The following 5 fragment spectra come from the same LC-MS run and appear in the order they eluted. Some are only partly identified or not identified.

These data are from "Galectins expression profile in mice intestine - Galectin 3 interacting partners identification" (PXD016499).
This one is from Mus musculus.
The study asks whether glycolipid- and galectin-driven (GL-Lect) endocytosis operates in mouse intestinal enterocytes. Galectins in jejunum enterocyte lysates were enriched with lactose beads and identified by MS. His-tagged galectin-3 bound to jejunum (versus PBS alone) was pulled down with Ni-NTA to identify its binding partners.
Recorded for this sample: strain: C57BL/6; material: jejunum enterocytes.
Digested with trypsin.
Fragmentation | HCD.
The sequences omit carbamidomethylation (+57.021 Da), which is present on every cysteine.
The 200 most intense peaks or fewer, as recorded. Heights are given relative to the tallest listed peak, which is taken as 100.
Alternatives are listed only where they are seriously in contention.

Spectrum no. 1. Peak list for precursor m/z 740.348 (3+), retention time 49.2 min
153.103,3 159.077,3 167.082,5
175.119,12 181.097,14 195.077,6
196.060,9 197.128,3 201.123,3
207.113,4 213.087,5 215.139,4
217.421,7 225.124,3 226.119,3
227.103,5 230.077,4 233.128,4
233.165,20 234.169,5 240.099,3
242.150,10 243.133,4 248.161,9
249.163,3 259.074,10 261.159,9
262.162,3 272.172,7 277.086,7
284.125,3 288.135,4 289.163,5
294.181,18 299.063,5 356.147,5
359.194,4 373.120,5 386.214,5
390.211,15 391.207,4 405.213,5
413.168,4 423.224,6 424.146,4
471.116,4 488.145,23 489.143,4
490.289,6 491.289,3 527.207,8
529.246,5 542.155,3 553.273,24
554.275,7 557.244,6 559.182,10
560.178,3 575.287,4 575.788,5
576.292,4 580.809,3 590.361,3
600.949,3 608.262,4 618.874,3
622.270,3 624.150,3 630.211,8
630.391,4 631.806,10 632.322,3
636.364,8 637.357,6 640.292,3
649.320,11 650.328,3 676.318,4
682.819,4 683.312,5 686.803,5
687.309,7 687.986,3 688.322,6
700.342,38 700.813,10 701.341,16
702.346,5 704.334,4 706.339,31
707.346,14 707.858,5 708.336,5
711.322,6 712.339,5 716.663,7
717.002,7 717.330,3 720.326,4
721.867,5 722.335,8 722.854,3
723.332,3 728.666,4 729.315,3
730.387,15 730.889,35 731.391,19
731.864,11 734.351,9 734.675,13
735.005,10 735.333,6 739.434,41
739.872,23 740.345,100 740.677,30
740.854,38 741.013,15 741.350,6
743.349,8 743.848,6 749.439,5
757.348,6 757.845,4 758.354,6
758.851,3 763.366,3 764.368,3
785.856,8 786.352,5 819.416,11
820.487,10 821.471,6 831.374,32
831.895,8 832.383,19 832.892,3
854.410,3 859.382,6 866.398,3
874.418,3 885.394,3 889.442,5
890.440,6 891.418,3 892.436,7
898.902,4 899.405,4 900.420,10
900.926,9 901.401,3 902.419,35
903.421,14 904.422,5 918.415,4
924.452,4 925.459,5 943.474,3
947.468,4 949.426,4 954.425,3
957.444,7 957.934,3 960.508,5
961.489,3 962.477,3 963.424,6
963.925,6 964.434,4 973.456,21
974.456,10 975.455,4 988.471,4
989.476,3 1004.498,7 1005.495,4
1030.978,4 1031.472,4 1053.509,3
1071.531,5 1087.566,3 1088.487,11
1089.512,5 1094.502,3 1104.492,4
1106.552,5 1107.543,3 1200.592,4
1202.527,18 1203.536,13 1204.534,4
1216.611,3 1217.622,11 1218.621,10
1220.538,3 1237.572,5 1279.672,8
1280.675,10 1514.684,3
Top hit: ASFNHFDKDH(ox)GGALGPEEFK 40%
Peak assignments: {"159.08": "b2+", "242.15": "int GAL", "284.13": "int GPE", "288.14": "b3-H2O+", "294.18": "y2+", "356.15": "int PEE", "405.21": "y3-H2O+", "413.17": "int GPEE", "423.22": "y3+", "557.24": "b5+", "608.26": "b10++", "649.32": "y5+", "650.33": "y5+ M+1", "688.32": "y6-H2O+", "706.34": "y6+", "707.35": "y6+ M+1", "716.66": "y19+++", "717.00": "y19+++ M+1", "734.68": "p-NH3+++", "735.01": "p-NH3+++ M+1", "735.33": "p-NH3+++ M+2", "740.35": "p+++", "740.68": "p+++ M+1", "741.01": "p+++ M+2", "741.35": "p+++ M+3", "757.35": "b14++", "757.85": "b14++ M+1", "785.86": "b15++", "786.35": "b15++ M+1", "819.42": "y7+", "831.90": "y15++", "891.42": "y16-H2O++", "898.90": "b17++", "899.41": "b17++ M+1", "900.42": "y16++", "900.93": "y16++ M+1", "954.43": "b18-H2O++", "957.44": "y17++", "963.42": "b18++", "963.93": "b18++ M+1", "964.43": "b18++ M+2", "1004.50": "y10+", "1005.50": "y10+ M+1", "1030.98": "y18++", "1031.47": "y18++ M+1"}

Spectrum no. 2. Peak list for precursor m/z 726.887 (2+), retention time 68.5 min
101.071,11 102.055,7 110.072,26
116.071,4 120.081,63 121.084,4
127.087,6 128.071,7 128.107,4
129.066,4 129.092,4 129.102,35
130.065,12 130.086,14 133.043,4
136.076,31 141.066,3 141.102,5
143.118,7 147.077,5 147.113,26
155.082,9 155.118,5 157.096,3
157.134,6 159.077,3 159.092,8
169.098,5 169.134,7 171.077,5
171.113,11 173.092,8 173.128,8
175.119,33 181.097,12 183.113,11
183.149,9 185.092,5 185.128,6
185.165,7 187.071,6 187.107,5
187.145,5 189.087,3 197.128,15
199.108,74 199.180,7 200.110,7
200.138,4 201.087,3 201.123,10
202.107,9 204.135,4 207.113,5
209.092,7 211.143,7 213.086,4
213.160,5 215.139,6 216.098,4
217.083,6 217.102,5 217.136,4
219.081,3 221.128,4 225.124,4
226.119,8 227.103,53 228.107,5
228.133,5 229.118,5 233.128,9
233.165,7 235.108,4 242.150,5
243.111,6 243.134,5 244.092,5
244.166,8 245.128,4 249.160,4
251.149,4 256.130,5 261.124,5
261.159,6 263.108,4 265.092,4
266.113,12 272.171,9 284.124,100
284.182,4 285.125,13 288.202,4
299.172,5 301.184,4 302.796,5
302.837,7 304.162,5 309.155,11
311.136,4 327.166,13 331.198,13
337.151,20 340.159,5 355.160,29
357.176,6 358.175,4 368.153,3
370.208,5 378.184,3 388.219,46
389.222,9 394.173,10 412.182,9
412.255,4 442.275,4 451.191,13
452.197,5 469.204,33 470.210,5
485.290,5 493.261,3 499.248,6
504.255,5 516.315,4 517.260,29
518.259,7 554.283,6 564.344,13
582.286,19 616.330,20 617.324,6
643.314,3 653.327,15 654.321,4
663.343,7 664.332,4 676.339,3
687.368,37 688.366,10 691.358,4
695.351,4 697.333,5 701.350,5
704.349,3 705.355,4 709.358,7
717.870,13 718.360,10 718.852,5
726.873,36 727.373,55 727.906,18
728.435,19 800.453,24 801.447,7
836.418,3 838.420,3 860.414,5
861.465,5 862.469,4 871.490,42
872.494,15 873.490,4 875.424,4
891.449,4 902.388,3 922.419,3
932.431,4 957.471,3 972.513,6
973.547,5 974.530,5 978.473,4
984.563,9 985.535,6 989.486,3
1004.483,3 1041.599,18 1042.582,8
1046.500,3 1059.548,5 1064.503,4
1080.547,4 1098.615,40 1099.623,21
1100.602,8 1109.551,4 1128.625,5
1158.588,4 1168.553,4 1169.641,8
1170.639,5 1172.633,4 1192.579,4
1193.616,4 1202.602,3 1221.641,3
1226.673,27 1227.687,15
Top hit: (+26)-EAGAGGLAIAVEGPSK 80%
Peak assignments: {"101.07": "int AG-CO", "102.06": "immonium E", "127.09": "int GP-CO", "128.07": "a1+", "129.07": "int AG", "129.10": "y1-H2O+", "130.09": "y1-NH3+", "143.12": "int GL-CO", "147.11": "y1+", "155.08": "int GP", "157.10": "int PS-CO", "157.13": "int LA-CO", "159.08": "int EG-CO", "171.11": "int GL", "185.09": "int PS", "185.13": "int LA", "187.07": "int EG", "199.11": "a2+", "200.11": "a2+ M+1", "201.12": "int VE-CO", "209.09": "b2-H2O+", "227.10": "b2+", "228.11": "b2+ M+1", "228.13": "int GGL", "229.12": "int VE", "242.15": "int GLA", "243.11": "int GAGG", "256.13": "a3+", "266.11": "b3-H2O+", "284.12": "b3+", "285.13": "b3+ M+1", "299.17": "int AGGL", "327.17": "a4+", "331.20": "y3+", "337.15": "b4-H2O+", "355.16": "b4+", "357.18": "int AVEG", "370.21": "y4-H2O+", "388.22": "y4+", "389.22": "y4+ M+1", "394.17": "b5-H2O+", "412.18": "b5+", "451.19": "b6-H2O+", "452.20": "b6-H2O+ M+1", "469.20": "b6+", "470.21": "b6+ M+1", "499.25": "y5-H2O+", "517.26": "y5+", "518.26": "y5+ M+1", "582.29": "b7+", "616.33": "y6+", "653.33": "b8+", "687.37": "y7+", "688.37": "y7+ M+1", "800.45": "y8+", "871.49": "y9+", "872.49": "y9+ M+1", "873.49": "y9+ M+2", "984.56": "y10+", "1041.60": "y11+", "1098.62": "y12+", "1099.62": "y12+ M+1", "1169.64": "y13+", "1170.64": "y13+ M+1", "1226.67": "y14+", "1227.69": "y14+ M+1"}

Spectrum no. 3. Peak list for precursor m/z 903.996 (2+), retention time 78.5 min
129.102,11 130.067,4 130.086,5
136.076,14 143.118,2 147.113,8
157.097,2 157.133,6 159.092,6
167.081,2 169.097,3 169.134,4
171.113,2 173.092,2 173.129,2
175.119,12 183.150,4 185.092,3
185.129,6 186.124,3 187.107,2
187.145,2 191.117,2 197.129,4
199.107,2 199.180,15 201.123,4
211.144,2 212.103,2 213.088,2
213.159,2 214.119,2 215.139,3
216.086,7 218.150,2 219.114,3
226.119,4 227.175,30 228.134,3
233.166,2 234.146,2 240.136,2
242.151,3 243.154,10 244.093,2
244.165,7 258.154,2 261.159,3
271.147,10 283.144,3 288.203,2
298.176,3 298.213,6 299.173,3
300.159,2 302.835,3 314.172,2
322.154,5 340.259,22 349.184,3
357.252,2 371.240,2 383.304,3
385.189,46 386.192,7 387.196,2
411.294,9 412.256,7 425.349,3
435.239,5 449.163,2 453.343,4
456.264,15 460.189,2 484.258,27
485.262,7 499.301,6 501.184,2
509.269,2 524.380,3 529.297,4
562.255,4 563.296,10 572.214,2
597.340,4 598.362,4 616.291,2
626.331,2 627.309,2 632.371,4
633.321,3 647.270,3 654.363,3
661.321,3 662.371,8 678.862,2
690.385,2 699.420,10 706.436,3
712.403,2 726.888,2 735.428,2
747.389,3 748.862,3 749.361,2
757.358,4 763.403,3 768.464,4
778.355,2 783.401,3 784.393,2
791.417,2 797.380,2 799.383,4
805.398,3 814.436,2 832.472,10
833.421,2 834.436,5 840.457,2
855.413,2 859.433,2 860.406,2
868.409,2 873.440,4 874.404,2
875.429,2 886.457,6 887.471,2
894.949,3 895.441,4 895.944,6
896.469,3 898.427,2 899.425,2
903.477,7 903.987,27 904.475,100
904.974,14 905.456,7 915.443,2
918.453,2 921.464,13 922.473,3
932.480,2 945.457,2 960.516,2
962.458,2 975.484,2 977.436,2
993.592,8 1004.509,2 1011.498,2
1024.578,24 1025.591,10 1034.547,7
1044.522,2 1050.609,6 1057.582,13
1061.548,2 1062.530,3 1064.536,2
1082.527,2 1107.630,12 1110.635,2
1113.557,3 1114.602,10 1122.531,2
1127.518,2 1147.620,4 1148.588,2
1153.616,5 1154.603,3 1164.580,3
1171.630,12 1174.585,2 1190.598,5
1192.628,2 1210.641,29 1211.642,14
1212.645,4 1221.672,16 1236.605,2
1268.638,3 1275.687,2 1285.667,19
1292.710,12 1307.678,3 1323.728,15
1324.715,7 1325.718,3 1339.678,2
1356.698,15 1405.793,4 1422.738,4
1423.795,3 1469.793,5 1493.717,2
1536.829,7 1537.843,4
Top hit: (+26)-IMNVIGEPIDERGPIK 85%
Modified residues: an acetaldehyde adduct on the N-terminus | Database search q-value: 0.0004 | From protein: ATP synthase F(1) complex catalytic subunit beta, mitochondrial (Atp5f1b, P56480) | Taxon: Mus musculus
Peak assignments: {"129.10": "y1-H2O+", "130.09": "y1-NH3+", "147.11": "y1+", "243.15": "a2+", "271.15": "b2+", "357.25": "y3+", "385.19": "b3+", "386.19": "b3+ M+1", "387.20": "b3+ M+2", "456.26": "a4+", "484.26": "b4+", "485.26": "b4+ M+1", "597.34": "b5+", "654.36": "b6+", "662.37": "y12++", "699.42": "y6+", "783.40": "b7+", "814.44": "y7+", "834.44": "y15++", "903.99": "p++", "1024.58": "y9+", "1153.62": "y10+", "1192.63": "y11-H2O+", "1210.64": "y11+", "1211.64": "y11+ M+1", "1212.65": "y11+ M+2", "1323.73": "y12+", "1536.83": "y14+", "1537.84": "y14+ M+1"}

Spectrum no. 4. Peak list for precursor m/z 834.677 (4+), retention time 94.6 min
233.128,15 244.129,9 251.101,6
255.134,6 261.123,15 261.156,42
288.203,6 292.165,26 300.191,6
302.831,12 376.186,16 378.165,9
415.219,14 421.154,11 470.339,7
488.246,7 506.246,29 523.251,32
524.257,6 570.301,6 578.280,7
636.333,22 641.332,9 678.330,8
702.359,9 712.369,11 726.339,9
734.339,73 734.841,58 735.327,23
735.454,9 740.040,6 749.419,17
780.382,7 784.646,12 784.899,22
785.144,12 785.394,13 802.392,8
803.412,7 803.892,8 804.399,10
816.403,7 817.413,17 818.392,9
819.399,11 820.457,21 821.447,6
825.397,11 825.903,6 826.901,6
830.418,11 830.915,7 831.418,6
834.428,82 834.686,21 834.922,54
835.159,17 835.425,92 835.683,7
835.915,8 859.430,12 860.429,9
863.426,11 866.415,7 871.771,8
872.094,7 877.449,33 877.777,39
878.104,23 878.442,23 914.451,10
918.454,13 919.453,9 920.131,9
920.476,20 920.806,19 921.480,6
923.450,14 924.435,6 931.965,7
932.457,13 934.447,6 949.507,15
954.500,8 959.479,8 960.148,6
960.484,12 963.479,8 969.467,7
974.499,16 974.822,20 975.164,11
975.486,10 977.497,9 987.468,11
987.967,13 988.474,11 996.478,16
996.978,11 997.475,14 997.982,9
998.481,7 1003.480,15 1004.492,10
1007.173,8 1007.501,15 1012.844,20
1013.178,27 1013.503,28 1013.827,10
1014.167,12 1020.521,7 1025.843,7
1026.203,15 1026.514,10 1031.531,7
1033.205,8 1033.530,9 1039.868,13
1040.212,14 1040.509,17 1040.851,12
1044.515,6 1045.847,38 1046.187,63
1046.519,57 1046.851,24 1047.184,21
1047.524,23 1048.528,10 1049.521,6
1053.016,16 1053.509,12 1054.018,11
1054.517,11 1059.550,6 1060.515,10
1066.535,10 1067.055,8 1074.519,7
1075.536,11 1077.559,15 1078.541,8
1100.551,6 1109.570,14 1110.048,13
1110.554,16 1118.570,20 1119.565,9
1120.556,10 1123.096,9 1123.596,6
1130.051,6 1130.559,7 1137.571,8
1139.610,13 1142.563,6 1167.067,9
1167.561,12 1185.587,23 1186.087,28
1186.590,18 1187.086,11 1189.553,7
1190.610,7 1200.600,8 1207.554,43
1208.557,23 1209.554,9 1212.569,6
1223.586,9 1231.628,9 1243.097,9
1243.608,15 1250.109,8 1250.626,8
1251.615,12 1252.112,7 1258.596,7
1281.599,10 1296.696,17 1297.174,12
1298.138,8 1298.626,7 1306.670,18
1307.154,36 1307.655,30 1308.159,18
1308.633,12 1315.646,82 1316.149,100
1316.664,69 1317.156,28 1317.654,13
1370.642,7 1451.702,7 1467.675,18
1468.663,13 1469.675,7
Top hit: none found

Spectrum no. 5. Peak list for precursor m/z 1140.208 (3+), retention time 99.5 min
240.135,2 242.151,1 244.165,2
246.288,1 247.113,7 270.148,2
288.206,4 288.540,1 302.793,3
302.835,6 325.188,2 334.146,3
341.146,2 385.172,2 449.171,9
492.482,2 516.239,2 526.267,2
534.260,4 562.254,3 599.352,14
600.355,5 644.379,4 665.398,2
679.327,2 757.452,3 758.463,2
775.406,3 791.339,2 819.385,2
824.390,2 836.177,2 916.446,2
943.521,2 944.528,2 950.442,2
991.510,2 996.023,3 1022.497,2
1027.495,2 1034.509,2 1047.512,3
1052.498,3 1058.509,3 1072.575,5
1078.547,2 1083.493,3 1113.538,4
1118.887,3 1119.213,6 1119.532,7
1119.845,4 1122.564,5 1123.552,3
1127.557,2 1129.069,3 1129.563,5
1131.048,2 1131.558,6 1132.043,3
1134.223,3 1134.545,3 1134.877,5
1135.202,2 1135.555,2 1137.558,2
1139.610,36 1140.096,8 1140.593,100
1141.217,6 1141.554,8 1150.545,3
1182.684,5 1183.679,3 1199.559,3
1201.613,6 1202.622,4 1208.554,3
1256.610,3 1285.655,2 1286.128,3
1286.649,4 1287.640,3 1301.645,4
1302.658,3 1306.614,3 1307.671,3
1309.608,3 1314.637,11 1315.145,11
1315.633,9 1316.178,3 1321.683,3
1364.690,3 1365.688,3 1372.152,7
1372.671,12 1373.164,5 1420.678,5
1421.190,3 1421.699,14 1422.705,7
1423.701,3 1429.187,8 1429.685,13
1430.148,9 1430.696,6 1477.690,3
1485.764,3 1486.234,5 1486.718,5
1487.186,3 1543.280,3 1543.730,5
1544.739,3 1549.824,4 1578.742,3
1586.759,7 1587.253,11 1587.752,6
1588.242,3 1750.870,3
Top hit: M(ox)VSDINN(deam)GWQHLEQAEKGYEEWLLNEIR 95%
Modified residues: oxidation on M1 and deamidation on N7 | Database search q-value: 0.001 | From protein: Alpha-actinin-4 (Actn4, P57780) | Taxon: Mus musculus
Peak assignments: {"247.11": "b2+", "288.21": "y2+", "334.15": "b3+", "385.17": "b4-CH4SO+", "449.17": "b4+", "534.26": "a5+", "562.25": "b5+", "644.38": "y5+", "757.45": "y6+", "775.41": "y12++", "791.34": "b7+", "943.52": "y7+", "944.53": "y7+ M+1", "1072.58": "y8+", "1129.07": "y18++", "1129.56": "y18++ M+1", "1134.22": "p-H2O+++", "1201.61": "y9+", "1202.62": "y9+ M+1", "1286.13": "y20++", "1314.64": "y21++", "1315.15": "y21++ M+1", "1364.69": "y10+", "1365.69": "y10+ M+1", "1372.15": "y22++", "1420.68": "y23-NH3++", "1421.19": "y23-NH3++ M+1", "1421.70": "y11+", "1422.71": "y11+ M+1", "1423.70": "y11+ M+2", "1429.19": "y23++", "1429.69": "y23++ M+1", "1549.82": "y12+", "1586.76": "y26++", "1587.25": "y26++ M+1", "1587.75": "y26++ M+2", "1588.24": "y26++ M+3"}